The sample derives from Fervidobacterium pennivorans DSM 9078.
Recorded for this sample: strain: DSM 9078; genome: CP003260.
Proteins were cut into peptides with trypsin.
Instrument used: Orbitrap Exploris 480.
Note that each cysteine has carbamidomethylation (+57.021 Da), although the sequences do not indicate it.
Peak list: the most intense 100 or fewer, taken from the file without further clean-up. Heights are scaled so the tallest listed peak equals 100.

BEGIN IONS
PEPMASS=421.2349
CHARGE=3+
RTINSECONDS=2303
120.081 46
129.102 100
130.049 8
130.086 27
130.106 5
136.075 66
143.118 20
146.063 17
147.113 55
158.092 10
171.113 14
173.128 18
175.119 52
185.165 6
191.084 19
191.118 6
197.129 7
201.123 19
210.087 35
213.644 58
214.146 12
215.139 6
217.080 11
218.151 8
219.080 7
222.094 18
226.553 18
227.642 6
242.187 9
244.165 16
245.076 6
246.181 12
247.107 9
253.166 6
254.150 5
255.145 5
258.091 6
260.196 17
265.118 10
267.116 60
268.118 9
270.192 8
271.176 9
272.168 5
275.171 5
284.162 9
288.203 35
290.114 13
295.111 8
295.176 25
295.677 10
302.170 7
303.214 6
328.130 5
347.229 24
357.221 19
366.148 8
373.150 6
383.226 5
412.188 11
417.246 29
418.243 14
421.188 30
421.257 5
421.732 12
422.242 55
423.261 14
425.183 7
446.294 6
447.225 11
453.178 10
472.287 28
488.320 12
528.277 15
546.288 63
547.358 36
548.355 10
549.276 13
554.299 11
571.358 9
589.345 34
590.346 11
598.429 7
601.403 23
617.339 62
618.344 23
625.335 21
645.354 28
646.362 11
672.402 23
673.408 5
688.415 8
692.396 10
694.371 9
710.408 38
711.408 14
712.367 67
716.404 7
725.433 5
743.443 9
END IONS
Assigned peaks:
mz,ion
136.075,imm(Y)
158.092,y1-NH3+
175.119,y1+
227.642,b4++
253.166,b2-NH3+
270.192,b2+
271.176,y2-NH3+
288.203,y2+
357.221,b3+
417.246,y3+
447.225,int SPYV
528.277,y4-H2O+
546.288,y4+
589.345,a5+
590.346,a5+ isotope
617.339,b5+
618.344,b5+ isotope
645.354,y5+
646.362,y5+ isotope
688.415,a6+
716.404,b6+
Rank 1: LRSPYVEELR (99%)
Mods: none | Molecular formula: C56H92N16O17 | Intensity explained: 27% | Bond coverage: 8 of 9 | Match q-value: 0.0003 | Organism: Fervidobacterium pennivorans | Observed mass: 1260.683 Da | Order not shown by the fragments: L1-R2
Further peaks fit a co-eluting peptide: VATVSLPR/2 at m/z 421.76, with b2+ 171.113, y4+ 472.287, y5+ 571.358, y6+ 672.402, y7+ 743.443